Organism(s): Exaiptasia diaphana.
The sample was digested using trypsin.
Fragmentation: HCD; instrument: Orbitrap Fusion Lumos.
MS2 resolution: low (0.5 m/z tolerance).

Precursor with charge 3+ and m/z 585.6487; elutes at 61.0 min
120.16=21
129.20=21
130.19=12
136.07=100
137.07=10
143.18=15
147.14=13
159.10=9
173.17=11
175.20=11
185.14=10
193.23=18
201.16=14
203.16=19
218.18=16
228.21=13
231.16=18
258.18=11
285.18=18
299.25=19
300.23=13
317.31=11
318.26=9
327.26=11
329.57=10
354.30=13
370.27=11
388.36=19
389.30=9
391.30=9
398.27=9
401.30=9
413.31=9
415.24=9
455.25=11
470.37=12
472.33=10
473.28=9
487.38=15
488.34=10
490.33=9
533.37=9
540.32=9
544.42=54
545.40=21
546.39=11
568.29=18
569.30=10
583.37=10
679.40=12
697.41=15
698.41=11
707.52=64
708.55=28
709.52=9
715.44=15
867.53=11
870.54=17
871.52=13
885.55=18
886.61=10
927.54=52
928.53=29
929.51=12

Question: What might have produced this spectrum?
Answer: TESIGLGGLGYYGVAVAK 0.99

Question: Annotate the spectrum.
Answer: 129.20 y1-18, 136.07 immonium Y, 147.14 y1, 201.16 y2-17, 203.16 a2, 218.18 y2, 231.16 b2, 299.25 y3-18, 317.31 y3, 354.30 y7(2+), 370.27 y4-18, 388.36 y4, 413.31 b4-18, 470.37 y5-17 or b5-18, 487.38 y5, 544.42 y6, 545.40 y6 isotope, 583.37 b6-18, 697.41 b8-18, 707.52 y7, 708.55 y7 isotope, 715.44 b8, 867.53 b10-18, 870.54 y8, 885.55 b10, 886.61 b10 isotope, 927.54 y9, 928.53 y9 isotope

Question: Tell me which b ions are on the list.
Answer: b2, b8 and b10.